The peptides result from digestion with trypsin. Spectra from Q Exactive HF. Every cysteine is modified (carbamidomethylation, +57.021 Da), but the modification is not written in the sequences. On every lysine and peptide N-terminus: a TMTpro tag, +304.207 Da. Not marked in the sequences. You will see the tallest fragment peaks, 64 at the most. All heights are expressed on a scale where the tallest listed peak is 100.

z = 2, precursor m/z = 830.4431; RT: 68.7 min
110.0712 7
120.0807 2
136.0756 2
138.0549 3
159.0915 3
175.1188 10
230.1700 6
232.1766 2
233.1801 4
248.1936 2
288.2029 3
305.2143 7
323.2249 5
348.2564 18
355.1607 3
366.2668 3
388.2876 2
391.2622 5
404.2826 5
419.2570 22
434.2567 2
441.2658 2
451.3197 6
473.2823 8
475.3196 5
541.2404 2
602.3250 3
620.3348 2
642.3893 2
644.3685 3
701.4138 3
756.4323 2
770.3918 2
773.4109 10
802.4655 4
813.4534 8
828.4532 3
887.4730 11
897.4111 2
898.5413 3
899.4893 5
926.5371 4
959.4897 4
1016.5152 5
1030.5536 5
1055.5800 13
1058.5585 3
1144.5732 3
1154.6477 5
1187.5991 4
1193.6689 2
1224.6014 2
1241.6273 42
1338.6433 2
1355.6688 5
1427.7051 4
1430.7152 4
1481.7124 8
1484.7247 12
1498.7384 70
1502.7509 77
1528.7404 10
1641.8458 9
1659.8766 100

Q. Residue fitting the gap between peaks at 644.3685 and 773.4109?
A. A residue mass of 129.0426, that of glutamate (E), matches the observed gap of 129.0424.

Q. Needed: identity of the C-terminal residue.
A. R, that is, arginine.

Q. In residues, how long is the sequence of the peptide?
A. Its length is 11 residues.

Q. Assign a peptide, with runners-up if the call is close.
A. NPQEWVEQAVR, probability 0.99

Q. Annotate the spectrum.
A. immonium W at 159.09; y1 at 175.12; intact tag at 305.21; internal PQE at 355.16; a1 at 391.26; b1 at 419.26; y4 at 473.28; internal PQEW at 541.24; y5 at 602.33; b3 at 644.37; b4 at 773.41; y7 at 887.47; b5 at 959.49; y8 at 1016.52; b6 at 1058.56; y9 at 1144.57; b7 at 1187.60; y10-NH3 at 1224.60; y10 at 1241.63; prec at 1659.88

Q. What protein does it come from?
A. Torsin-1A-interacting protein 1 (Tor1aip1, Q5PQX1), residues 287 to 297.

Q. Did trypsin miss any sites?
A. None present.

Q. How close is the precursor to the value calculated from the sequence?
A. The calculated m/z equals 830.4423; accordingly, the error equals +0.9 ppm.